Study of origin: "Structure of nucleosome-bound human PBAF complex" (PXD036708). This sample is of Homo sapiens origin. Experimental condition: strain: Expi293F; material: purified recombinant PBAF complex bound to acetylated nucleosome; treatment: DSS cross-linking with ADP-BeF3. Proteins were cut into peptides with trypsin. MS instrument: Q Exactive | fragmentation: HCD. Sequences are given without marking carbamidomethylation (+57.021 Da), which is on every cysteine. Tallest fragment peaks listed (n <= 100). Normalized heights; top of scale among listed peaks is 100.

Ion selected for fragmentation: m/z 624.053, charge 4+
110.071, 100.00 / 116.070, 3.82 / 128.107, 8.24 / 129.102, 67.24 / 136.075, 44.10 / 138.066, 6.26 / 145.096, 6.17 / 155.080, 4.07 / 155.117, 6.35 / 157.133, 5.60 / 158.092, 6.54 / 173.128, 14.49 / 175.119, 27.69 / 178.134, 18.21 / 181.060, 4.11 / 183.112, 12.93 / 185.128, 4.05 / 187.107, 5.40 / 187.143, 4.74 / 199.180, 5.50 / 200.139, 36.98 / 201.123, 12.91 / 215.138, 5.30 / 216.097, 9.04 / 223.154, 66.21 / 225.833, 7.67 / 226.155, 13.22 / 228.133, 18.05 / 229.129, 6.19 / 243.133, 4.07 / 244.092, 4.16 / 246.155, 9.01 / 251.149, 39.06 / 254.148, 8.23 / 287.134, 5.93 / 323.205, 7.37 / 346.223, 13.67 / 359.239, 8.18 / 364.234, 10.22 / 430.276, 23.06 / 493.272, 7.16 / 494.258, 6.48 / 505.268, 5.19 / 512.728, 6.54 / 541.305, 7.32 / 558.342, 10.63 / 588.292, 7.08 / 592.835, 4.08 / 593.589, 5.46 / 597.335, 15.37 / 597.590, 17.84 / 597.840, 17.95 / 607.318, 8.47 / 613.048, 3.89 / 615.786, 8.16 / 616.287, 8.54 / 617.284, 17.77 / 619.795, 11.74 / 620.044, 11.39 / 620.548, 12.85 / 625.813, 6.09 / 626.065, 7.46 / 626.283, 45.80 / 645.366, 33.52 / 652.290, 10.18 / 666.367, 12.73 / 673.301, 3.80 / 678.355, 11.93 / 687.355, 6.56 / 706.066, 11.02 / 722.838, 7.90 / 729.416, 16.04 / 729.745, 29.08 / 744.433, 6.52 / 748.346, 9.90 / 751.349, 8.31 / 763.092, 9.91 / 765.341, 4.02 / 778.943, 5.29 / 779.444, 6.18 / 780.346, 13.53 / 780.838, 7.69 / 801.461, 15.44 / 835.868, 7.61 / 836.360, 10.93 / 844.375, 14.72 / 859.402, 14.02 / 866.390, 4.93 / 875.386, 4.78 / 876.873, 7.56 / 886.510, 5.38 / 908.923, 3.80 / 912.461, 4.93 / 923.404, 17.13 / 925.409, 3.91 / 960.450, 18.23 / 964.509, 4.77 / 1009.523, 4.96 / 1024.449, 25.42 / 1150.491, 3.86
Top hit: HIIENAKQDVDDEYGVSQALAR and a sodium ion in place of a proton (+21.982 Da), position not fixed by the fragments
Conf.: fairly confident, 90%
Protein's organism: Homo sapiens
Neutral mass: 2492.183 Da
Fragment assignments: [(110.071, "immonium H"), (136.075, "immonium Y"), (157.133, "int AL-CO"), (158.092, "y1-NH3"), (175.119, "y1"), (185.128, "int AL"), (187.107, "int VS"), (200.139, "int AK"), (215.138, "int IE-CO"), (216.097, "int SQ"), (223.154, "a2"), (229.129, "y2-NH3"), (243.133, "int IE"), (244.092, "int EN"), (246.155, "y2"), (251.149, "b2"), (287.134, "int SQA"), (346.223, "b3-H2O"), (359.239, "y3"), (364.234, "b3"), (430.276, "y4"), (493.272, "b4"), (541.305, "y5-NH3"), (607.318, "b5"), (615.786, "y11^2"), (616.287, "y11^2+i"), (619.795, "precursor-NH3^4"), (620.044, "precursor-NH3^4+i"), (645.366, "y6"), (673.301, "y12^2"), (678.355, "b6"), (722.838, "y13^2"), (744.433, "y7"), (748.346, "y20^3"), (765.341, "b13^2"), (780.346, "y14^2"), (801.461, "y8"), (835.868, "y15-NH3^2"), (844.375, "y15^2"), (866.390, "b15-H2O^2"), (875.386, "b15^2"), (964.509, "y9")]